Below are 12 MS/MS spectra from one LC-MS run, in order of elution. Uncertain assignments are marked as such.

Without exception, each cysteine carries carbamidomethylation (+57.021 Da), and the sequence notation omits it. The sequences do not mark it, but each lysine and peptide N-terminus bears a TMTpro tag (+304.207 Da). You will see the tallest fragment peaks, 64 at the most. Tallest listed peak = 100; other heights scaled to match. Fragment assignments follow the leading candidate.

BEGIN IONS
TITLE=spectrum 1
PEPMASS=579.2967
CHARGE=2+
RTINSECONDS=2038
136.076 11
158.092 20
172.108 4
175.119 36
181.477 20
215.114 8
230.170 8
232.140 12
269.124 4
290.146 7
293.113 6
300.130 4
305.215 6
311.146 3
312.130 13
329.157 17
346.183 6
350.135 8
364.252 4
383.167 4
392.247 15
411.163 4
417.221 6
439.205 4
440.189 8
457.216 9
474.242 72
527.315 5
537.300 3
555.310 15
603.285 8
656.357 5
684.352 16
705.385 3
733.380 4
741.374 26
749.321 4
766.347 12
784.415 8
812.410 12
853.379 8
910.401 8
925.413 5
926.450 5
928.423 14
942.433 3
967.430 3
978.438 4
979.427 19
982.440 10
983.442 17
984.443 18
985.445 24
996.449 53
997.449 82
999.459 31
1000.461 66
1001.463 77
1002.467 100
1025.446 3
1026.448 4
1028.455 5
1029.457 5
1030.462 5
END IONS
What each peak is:
  136.076 imm. Y
  158.092 y(1)-NH3
  175.119 y(1)
  215.114 y(2)-NH3
  232.140 y(2)
  300.130 internal GANG
  305.215 tag ion
  329.157 y(3)-NH3
  346.183 y(3)
  350.135 internal YEG
  364.252 a(1)
  392.247 b(1)
  417.221 y(4)
  457.216 y(5)-NH3
  474.242 y(5)
  527.315 a(2)
  537.300 b(2)-H2O
  555.310 b(2)
  603.285 y(6)
  656.357 a(3)
  684.352 b(3)
  741.374 b(4)
  749.321 y(7)-NH3
  766.347 y(7)
  784.415 a(5)
  812.410 b(5)
  926.450 b(6)
Likeliest peptide: SYEGANGR
Conf.: almost certain, 99%
Formula: C42[13C]7H77N13[15N]2O17; Backbone bonds with an ion: 7 of 7; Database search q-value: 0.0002

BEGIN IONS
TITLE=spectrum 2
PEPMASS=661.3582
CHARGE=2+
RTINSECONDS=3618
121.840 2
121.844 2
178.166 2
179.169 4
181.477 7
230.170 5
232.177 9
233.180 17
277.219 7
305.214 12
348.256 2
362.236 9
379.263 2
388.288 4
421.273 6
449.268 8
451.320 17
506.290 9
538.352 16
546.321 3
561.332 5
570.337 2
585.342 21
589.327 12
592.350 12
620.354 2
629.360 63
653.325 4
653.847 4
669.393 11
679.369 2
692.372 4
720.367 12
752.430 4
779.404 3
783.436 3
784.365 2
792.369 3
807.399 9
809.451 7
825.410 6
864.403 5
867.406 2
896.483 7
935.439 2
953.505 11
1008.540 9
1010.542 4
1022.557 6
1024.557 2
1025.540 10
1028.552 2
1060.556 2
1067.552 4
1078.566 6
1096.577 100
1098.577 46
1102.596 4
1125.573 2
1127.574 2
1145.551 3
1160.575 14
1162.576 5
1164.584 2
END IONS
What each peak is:
  305.214 tag ion
  362.236 b(1)
  421.273 a(2)
  449.268 b(2)
  451.320 y(1)
  506.290 b(3)
  538.352 y(2)
  589.327 b(4)-CH4SO
  629.360 prec-CH4SO++
  653.325 b(4)
  669.393 y(3)
  720.367 b(5)-CH4SO
  752.430 y(4)-CH4SO
  784.365 b(5)
  807.399 b(6)-CH4SO
  809.451 y(5)-CH4SO
  896.483 y(6)-CH4SO
Likeliest peptide: GSGM[Oxidation]MSK
Conf.: highly likely, 90%
Formula: C42[13C]14H98N10[15N]4O17S2; Backbone bonds with an ion: 6 of 6; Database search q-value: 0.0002

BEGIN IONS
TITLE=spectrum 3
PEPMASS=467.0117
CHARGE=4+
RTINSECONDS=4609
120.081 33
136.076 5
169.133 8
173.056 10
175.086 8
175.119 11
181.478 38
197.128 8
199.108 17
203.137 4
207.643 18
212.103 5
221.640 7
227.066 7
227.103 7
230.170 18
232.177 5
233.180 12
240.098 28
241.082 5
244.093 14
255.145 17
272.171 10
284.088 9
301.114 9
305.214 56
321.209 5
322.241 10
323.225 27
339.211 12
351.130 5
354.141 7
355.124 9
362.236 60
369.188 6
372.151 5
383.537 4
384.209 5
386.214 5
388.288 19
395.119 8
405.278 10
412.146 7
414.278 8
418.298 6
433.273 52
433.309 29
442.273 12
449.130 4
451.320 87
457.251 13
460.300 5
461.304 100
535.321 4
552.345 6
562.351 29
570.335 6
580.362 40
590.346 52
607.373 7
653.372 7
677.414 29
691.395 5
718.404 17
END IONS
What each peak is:
  169.133 internal VP-CO
  173.056 internal DG
  197.128 internal VP
  199.108 internal PE-CO
  227.103 internal PE
  244.093 internal QD
  301.114 internal QDG
  305.214 tag ion
  339.211 y(3)++
  362.236 b(1)
  372.151 internal QQD
  433.309 a(2)
  451.320 y(1)
  461.304 b(2)
  562.351 a(3)
  580.362 y(2)
  590.346 b(3)
  677.414 y(3)
  718.404 b(4)
Likeliest peptide: GVEQQDGAVPEK
Conf.: almost certain, 99%
Formula: C68[13C]14H135N17[15N]4O27; Backbone bonds with an ion: 7 of 11; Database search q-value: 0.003

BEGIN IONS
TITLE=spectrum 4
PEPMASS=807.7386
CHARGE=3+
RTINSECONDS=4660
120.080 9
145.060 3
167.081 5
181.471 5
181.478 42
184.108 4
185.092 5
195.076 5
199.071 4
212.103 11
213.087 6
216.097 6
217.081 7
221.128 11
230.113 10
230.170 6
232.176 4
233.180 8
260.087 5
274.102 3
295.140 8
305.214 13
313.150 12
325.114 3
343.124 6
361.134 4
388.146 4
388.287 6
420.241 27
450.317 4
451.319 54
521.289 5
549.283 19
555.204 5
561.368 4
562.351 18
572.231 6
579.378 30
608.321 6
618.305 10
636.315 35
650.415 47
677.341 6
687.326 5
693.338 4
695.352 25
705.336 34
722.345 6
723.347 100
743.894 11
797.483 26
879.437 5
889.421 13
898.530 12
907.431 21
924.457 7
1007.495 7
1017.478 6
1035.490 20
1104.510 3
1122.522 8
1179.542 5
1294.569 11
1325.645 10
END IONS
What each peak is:
  120.080 imm. F
  145.060 internal SG
  167.081 internal SP-H2O
  185.092 internal SP
  199.071 internal ES-H2O
  212.103 internal TQ-H2O
  216.097 internal SQ
  217.081 internal ES
  230.113 internal TQ
  260.087 internal SGD
  274.102 internal GDT
  295.140 internal PSQ-H2O
  305.214 tag ion
  313.150 internal PSQ
  361.134 internal SGDT
  388.146 internal QSGD
  420.241 b(1)
  451.319 y(1)
  521.289 a(2)
  549.283 b(2)
  561.368 y(2)-H2O
  562.351 y(2)-NH3
  572.231 internal PSQSGD
  579.378 y(2)
  608.321 a(3)
  618.305 b(3)-H2O
  636.315 b(3)
  650.415 y(3)
  695.352 a(4)
  705.336 b(4)-H2O
  723.347 b(4)
  797.483 y(4)
  879.437 a(6)
  889.421 b(6)-H2O
  898.530 y(5)
  907.431 b(6)
  1007.495 a(7)
  1017.478 b(7)-H2O
  1035.490 b(7)
  1104.510 b(8)-H2O
  1122.522 b(8)
  1179.542 b(9)
  1294.569 b(10)
Likeliest peptide: DESSPSQSGDTQTFAQK
Conf.: almost certain, 99%
Formula: C89[13C]14H163N23[15N]4O39; Backbone bonds with an ion: 14 of 16; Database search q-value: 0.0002

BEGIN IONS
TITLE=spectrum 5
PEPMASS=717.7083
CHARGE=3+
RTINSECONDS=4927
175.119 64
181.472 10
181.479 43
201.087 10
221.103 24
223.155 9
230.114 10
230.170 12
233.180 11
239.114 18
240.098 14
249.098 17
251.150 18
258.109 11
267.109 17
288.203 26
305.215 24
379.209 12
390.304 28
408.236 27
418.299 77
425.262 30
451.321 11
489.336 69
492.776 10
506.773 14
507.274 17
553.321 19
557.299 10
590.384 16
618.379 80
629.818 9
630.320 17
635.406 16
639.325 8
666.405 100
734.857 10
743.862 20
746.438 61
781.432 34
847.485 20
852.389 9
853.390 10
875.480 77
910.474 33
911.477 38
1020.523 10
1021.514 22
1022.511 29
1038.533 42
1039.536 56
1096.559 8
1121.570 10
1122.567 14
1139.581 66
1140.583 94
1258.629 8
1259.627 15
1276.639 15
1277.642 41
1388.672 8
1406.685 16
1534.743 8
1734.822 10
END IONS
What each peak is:
  175.119 y(1)
  201.087 internal AE
  221.103 internal HT-H2O
  223.155 internal HL-CO
  230.114 internal TQ
  239.114 internal HT
  240.098 internal EQ-H2O
  249.098 internal EH-H2O
  251.150 internal HL
  258.109 internal EQ
  267.109 internal EH
  288.203 y(2)
  305.215 tag ion
  379.209 internal LQH
  390.304 a(1)
  408.236 y(3)-NH3
  418.299 b(1)
  425.262 y(3)
  489.336 b(2)
  506.773 b(6)++
  507.274 b(6)++ isotope
  553.321 y(4)
  557.299 b(7)++
  590.384 a(3)
  618.379 b(3)
  629.818 y(10)-H2O++
  666.405 y(5)
  746.438 b(4)
  781.432 y(6)
  847.485 a(5)
  875.480 b(5)
  910.474 y(7)
  911.477 y(7) isotope
  1020.523 y(8)-H2O
  1021.514 y(8)-NH3
  1038.533 y(8)
  1096.559 b(7)-NH3
  1121.570 y(9)-H2O
  1139.581 y(9)
  1258.629 y(10)-H2O
  1276.639 y(10)
Likeliest peptide: IAEQEHTQEDLQHLR
Conf.: almost certain, 99%
Formula: C85[13C]7H148N26[15N]2O31; Backbone bonds with an ion: 14 of 14; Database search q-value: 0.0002

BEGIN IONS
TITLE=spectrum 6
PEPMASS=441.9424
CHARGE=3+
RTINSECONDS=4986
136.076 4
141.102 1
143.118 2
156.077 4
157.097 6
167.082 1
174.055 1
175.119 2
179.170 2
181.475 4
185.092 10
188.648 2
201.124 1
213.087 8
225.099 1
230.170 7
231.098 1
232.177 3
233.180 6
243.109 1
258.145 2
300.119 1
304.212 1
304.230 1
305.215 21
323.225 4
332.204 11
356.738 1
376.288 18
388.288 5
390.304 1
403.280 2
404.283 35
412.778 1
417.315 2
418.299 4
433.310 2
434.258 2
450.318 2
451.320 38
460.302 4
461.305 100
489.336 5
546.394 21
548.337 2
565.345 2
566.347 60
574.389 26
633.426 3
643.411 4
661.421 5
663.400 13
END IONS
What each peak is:
  157.097 internal SP-CO
  167.082 internal SP-H2O
  185.092 internal SP
  201.124 internal IS
  213.087 internal PD
  258.145 internal GIS
  300.119 internal SPD
  305.215 tag ion
  332.204 y(3)++
  376.288 a(1)
  404.283 b(1)
  433.310 a(2)
  451.320 y(1)
  461.305 b(2)
  546.394 a(3)
  548.337 y(2)-H2O
  566.347 y(2)
  574.389 b(3)
  633.426 a(4)
  643.411 b(4)-H2O
  661.421 b(4)
  663.400 y(3)
Likeliest peptide: VGISPDK
Conf.: almost certain, 99%
Formula: C47[13C]14H104N10[15N]4O17; Backbone bonds with an ion: 6 of 6; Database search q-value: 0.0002

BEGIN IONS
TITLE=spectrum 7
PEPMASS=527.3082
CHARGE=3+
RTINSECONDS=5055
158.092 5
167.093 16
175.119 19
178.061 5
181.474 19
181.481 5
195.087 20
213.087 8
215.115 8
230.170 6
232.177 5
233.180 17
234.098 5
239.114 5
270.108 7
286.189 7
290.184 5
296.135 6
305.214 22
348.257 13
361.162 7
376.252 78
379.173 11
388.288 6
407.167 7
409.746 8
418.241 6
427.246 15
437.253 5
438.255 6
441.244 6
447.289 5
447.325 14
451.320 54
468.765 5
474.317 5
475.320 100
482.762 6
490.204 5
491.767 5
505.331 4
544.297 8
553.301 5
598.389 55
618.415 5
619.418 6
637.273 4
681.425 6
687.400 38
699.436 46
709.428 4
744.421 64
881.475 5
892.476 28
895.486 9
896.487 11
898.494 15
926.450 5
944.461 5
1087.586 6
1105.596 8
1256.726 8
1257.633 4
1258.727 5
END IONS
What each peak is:
  167.093 internal GH-CO
  195.087 internal GH
  213.087 internal PD
  239.114 internal HT
  270.108 internal PDG
  296.135 internal GHT
  305.214 tag ion
  348.257 a(1)
  376.252 b(1)
  407.167 internal PDGH
  409.746 y(4)-H2O++
  438.255 y(5)-H2O++
  441.244 b(6)++
  447.325 a(2)
  451.320 y(1)
  475.320 b(2)
  482.762 b(7)-H2O++
  491.767 b(7)++
  544.297 y(7)-H2O++
  553.301 y(7)++
  598.389 y(2)
  681.425 y(3)-H2O
  687.400 b(4)
  699.436 y(3)
  744.421 b(5)
  881.475 b(6)
  1087.586 y(7)-H2O
  1105.596 y(7)
Likeliest peptide: AVPDGHTFK
Conf.: almost certain, 99%
Formula: C60[13C]14H116N14[15N]4O19; Backbone bonds with an ion: 7 of 8; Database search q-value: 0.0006

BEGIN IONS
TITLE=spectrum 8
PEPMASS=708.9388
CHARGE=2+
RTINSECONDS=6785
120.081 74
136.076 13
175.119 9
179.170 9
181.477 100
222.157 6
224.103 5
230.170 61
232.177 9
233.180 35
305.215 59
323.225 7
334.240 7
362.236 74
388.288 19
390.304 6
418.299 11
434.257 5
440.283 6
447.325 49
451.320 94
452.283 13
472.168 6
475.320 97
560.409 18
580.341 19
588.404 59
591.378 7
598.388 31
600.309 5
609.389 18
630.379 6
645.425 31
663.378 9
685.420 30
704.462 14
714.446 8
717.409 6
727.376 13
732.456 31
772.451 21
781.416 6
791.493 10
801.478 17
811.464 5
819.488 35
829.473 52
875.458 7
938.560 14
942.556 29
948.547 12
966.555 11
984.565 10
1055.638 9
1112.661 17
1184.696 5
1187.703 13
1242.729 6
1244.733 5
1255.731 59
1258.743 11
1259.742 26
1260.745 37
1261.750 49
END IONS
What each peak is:
  120.081 imm. F
  305.215 tag ion
  334.240 a(1)
  362.236 b(1)
  447.325 a(2)
  451.320 y(1)
  475.320 b(2)
  560.409 a(3)
  588.404 b(3)
  598.388 y(2)
  645.425 b(4)
  685.420 y(3)
  704.462 a(5)
  714.446 b(5)-H2O
  732.456 b(5)
  772.451 y(4)
  791.493 a(6)
  801.478 b(6)-H2O
  811.464 y(5)-H2O
  819.488 b(6)
  829.473 y(5)
  938.560 a(7)
  942.556 y(6)
  948.547 b(7)-H2O
  966.555 b(7)
  1055.638 y(7)
Likeliest peptide: GLLGSSFK
Conf.: almost certain, 99%
Formula: C53[13C]14H111N11[15N]4O17; Backbone bonds with an ion: 7 of 7; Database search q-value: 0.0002

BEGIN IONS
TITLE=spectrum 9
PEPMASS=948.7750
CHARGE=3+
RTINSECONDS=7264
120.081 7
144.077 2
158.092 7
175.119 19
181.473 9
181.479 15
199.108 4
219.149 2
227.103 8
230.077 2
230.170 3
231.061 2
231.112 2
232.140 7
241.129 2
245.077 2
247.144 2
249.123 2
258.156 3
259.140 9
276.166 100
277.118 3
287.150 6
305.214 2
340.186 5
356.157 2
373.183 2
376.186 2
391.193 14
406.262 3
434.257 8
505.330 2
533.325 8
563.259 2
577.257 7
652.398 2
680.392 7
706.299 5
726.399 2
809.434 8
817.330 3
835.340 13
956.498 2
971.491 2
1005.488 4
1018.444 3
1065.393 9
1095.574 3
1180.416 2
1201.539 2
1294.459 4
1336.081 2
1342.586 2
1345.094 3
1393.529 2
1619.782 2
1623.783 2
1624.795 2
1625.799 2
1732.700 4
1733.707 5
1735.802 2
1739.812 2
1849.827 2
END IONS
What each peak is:
  120.081 imm. F
  158.092 y(1)-NH3
  175.119 y(1)
  199.108 internal PE-CO
  219.149 internal VF-CO
  227.103 internal PE
  230.077 internal ND
  231.061 internal DD
  245.077 internal DE
  247.144 internal VF
  249.123 internal FE-CO
  258.156 y(2)-H2O
  259.140 y(2)-NH3
  276.166 y(2)
  277.118 internal FE
  305.214 tag ion
  340.186 internal PEL
  373.183 y(3)-H2O
  376.186 internal VFE
  391.193 y(3)
  406.262 a(1)
  434.257 b(1)
  505.330 a(2)
  533.325 b(2)
  577.257 y(5)
  652.398 a(3)
  680.392 b(3)
  706.299 y(6)
  726.399 b(9)++
  809.434 b(4)
  817.330 y(7)-H2O
  835.340 y(7)
  956.498 b(5)
  1005.488 b(14)++
  1018.444 y(17)++
  1065.393 y(9)
  1095.574 b(6)-NH3
  1180.416 y(10)
  1294.459 y(11)
  1393.529 y(12)
  1732.700 y(15)
  1733.707 y(15) isotope
Likeliest peptide: EVFEFRPELVNDDDEEADDTR
Conf.: almost certain, 99%
Formula: C115[13C]7H183N29[15N]2O47; Backbone bonds with an ion: 16 of 20; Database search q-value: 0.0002

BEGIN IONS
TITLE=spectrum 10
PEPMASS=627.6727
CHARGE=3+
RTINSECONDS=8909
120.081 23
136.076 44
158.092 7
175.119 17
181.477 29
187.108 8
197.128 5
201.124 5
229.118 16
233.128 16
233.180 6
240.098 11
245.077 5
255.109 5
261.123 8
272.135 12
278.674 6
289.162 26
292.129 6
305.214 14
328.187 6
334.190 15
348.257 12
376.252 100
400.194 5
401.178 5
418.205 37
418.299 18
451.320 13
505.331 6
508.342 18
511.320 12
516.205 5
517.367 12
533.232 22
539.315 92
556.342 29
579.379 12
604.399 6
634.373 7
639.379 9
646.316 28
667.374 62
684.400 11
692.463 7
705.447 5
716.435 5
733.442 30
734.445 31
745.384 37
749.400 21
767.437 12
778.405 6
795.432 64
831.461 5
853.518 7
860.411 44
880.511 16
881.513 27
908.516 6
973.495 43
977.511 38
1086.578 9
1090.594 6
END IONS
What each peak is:
  136.076 imm. Y
  158.092 y(1)-NH3
  175.119 y(1)
  201.124 internal LD-CO
  229.118 internal LD
  245.077 internal DE
  272.135 y(2)-NH3
  289.162 y(2)
  292.129 internal YQ
  305.214 tag ion
  328.187 internal LDV
  348.257 a(1)
  376.252 b(1)
  400.194 y(3)-H2O
  401.178 y(3)-NH3
  418.205 y(3)
  511.320 a(2)
  516.205 y(4)-NH3
  533.232 y(4)
  539.315 b(2)
  639.379 a(3)
  646.316 y(5)
  667.374 b(3)
  745.384 y(6)
  767.437 a(4)
  778.405 b(4)-NH3
  795.432 b(4)
  860.411 y(7)
  908.516 b(5)
  973.495 y(8)
  1086.578 y(9)
Likeliest peptide: AYQQILDVLDENR
Conf.: almost certain, 99%
Formula: C76[13C]7H134N20[15N]2O27; Backbone bonds with an ion: 12 of 12; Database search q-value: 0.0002

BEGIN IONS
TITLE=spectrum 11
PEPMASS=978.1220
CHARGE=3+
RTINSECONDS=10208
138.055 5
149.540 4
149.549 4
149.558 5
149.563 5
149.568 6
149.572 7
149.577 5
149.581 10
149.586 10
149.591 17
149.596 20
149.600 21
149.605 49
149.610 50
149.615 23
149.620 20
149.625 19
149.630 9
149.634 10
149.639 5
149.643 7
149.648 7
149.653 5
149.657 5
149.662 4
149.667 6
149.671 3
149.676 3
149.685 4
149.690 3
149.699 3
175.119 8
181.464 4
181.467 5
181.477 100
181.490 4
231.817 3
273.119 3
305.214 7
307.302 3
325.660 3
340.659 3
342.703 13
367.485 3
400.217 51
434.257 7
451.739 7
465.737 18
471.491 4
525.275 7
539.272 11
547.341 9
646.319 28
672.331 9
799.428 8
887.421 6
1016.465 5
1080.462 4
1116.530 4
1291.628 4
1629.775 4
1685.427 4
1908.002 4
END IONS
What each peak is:
  175.119 y(1)
  273.119 y(2)-NH3
  305.214 tag ion
  342.703 b(3)++
  400.217 b(4)++
  434.257 b(1)
  465.737 b(5)++
  539.272 b(6)++
  547.341 b(2)
  646.319 b(8)++
  672.331 y(6)-CH4SO
  799.428 b(4)
  887.421 y(8)-CH4SO
  1016.465 y(9)-CH4SO
  1080.462 y(9)
  1291.628 b(8)
Likeliest peptide: ELHDMFVDMAM[Oxidation]LVESQGEM[Oxidation]IDR
Conf.: about even, 50%
Alternatives: ELHDMFVDM[Oxidation]AMLVESQGEM[Oxidation]IDR (less likely, 35%); something unlisted (less likely, 15%)
Same sequence; the site is what is uncertain.

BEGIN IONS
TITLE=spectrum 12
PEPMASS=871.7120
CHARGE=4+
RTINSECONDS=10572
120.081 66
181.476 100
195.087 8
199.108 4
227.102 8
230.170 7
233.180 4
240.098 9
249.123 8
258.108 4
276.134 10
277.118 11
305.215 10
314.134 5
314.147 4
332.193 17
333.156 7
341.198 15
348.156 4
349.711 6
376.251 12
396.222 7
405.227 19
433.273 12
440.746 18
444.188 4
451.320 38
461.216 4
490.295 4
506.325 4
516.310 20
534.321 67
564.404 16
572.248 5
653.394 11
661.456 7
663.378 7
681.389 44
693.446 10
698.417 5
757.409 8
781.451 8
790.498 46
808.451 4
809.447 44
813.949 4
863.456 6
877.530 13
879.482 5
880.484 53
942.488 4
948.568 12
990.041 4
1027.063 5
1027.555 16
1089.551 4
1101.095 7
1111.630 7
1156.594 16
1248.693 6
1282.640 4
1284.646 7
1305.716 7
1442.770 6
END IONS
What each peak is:
  120.081 imm. F
  195.087 internal HG
  199.108 internal PE-CO
  227.102 internal PE
  240.098 internal EQ-H2O
  249.123 internal TF
  258.108 internal EQ
  276.134 internal FQ
  277.118 internal FE
  305.215 tag ion
  314.134 internal SPE
  314.147 internal GQQ
  333.156 internal QFG
  348.156 internal AFE
  376.251 b(1)
  433.273 b(2)
  451.320 y(1)
  461.216 internal QFGQ
  506.325 a(3)
  516.310 b(3)-H2O
  534.321 b(3)
  564.404 y(2)
  653.394 a(4)
  663.378 b(4)-H2O
  681.389 b(4)
  693.446 y(3)
  757.409 y(11)++
  781.451 a(5)
  790.498 y(4)
  809.447 b(5)
  813.949 y(12)++
  863.456 b(6)-NH3
  877.530 y(5)
  880.484 b(6)
  948.568 y(6)
  990.041 y(15)-NH3++
  1027.063 y(16)++
  1027.555 b(7)
  1111.630 y(7)
  1156.594 b(8)
  1248.693 y(8)
  1284.646 b(9)
  1305.716 y(9)
  1442.770 y(10)
Likeliest peptide: AGTFQAFEQFGQQLLAHGHYASPEIK
Conf.: almost certain, 99%
Formula: C148[13C]14H241N37[15N]4O44; Backbone bonds with an ion: 22 of 25; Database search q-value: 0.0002

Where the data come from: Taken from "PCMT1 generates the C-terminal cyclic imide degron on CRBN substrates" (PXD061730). The study covers Homo sapiens and Mus musculus. Experimental condition: run type: fraction series; material: hippocampus; tmt channels: wild type and Crbn knockout mice (4 each); fraction: 10. Proteins were proteolysed with trypsin. Measured on Orbitrap Eclipse (HCD).